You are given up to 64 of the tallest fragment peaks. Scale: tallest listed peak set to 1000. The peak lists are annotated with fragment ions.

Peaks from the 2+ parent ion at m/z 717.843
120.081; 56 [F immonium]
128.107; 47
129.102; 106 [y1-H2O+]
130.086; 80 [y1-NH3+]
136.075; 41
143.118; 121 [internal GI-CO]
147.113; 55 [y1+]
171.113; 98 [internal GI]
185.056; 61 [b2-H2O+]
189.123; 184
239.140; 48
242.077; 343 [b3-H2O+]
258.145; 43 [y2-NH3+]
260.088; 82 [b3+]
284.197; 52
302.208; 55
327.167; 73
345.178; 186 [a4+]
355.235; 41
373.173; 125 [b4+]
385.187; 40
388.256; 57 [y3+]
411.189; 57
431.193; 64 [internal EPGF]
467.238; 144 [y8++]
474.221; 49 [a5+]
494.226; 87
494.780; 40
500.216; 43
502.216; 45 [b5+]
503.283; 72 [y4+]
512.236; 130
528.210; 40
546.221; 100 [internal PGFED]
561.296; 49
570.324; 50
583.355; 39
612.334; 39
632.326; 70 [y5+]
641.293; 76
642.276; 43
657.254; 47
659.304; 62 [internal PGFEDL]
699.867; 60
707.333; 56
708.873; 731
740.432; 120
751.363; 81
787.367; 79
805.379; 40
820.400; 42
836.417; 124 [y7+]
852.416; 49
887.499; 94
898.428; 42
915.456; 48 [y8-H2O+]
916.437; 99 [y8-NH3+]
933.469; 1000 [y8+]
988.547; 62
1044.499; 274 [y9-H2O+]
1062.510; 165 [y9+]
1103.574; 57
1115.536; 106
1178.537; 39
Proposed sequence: DSGIEPGFEDLQK (99%)
Modifications: none | Chemical formula: C62H95N15O24 | Theoretical neutral mass: 1433.6674 Da | Intensity explained: 56% | Cleavages seen: 8 of 12 | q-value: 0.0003 | Precursor neutral mass: 1433.671 Da | Residues the ladder does not order: D1-G3, G7-F8, L11-Q12

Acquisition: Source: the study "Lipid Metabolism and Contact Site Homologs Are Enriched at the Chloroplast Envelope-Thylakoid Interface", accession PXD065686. The sample was obtained from Lathyrus oleraceus. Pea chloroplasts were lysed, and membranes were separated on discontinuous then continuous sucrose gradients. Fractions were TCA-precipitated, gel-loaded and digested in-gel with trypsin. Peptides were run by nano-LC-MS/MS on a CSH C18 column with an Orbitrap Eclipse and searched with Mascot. Experimental condition: material: chloroplast membrane fraction; extract: sucrose gradient membrane fraction, in-gel tryptic digest. Digestion protease: trypsin. The instrument was Orbitrap Eclipse.